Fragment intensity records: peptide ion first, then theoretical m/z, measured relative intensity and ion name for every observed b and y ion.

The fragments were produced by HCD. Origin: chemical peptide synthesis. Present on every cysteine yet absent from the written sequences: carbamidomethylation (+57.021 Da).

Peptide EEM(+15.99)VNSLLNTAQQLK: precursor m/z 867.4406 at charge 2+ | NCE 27
147.113 : 238 "y1"
259.092 : 98 "b2"
260.197 : 199 "y2"
388.255 : 196 "y3"
406.128 : 569 "b3"
505.196 : 149 "b4"
516.314 : 171 "y4"
587.351 : 243 "y5"
688.399 : 226 "y6"
706.271 : 82 "b6"
802.442 : 999 "y7"
915.526 : 871 "y8"
932.439 : 115 "b8"
1028.610 : 423 "y9"
1115.642 : 633 "y10"
1147.530 : 93 "b10"
1229.685 : 971 "y11"
1328.753 : 302 "y12"

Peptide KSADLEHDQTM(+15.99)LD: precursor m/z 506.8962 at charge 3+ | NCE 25
134.045 : 232 "y1"
247.129 : 235 "y2"
258.145 : 4 "b5^2"
391.196 : 7 "b7^2"
394.164 : 12 "y3"
402.198 : 13 "b4"
448.709 : 5 "b8^2"
502.703 : 7 "y8^2"
512.738 : 58 "b9^2"
515.282 : 6 "b5"
563.262 : 216 "b10^2"
636.780 : 999 "b11^2"
644.325 : 22 "b6"
693.322 : 259 "b12^2"
781.384 : 9 "b7"
896.411 : 8 "b8"

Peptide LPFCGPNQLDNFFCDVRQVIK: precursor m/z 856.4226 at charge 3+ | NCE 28
147.113 : 244 "y1"
211.144 : 318 "b2"
260.197 : 220 "y2"
358.213 : 264 "b3"
371.750 : 137 "y6^2"
518.243 : 172 "b4"
575.265 : 151 "b5"
713.369 : 283 "y11^2"
827.424 : 108 "y13^2"
997.002 : 349 "y16^2"
1017.551 : 148 "y8"
1025.512 : 999 "y17^2"
1105.001 : 147 "b18^2"
1105.528 : 927 "y18^2"
1142.530 : 151 "b10"
1154.536 : 381 "b19^2"
1164.619 : 133 "y9"
1179.062 : 467 "y19^2"
1211.078 : 113 "b20^2"
1227.588 : 140 "y20^2"

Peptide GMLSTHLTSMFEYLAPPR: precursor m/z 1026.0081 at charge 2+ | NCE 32
175.119 : 102 "y1"
189.069 : 123 "b2"
272.172 : 54 "y2"
302.153 : 104 "b3"
369.224 : 681 "y3"
389.185 : 39 "b4"
440.262 : 219 "y4"
490.233 : 19 "b5"
627.292 : 314 "b6"
716.409 : 212 "y6"
740.376 : 309 "b7"
781.395 : 178 "y13^2"
831.919 : 39 "y14^2"
841.424 : 104 "b8"
845.452 : 83 "y7"
875.435 : 41 "y15^2"
928.456 : 44 "b9"
931.977 : 24 "y16^2"
992.520 : 220 "y8"
1059.496 : 41 "b10"
1123.560 : 201 "y9"
1206.565 : 28 "b11"
1210.593 : 444 "y10"
1311.640 : 999 "y11"
1335.607 : 51 "b12"
1424.724 : 583 "y12"
1561.783 : 230 "y13"
1611.755 : 31 "b14"
1662.831 : 61 "y14"
1682.792 : 89 "b15"
1749.863 : 59 "y15"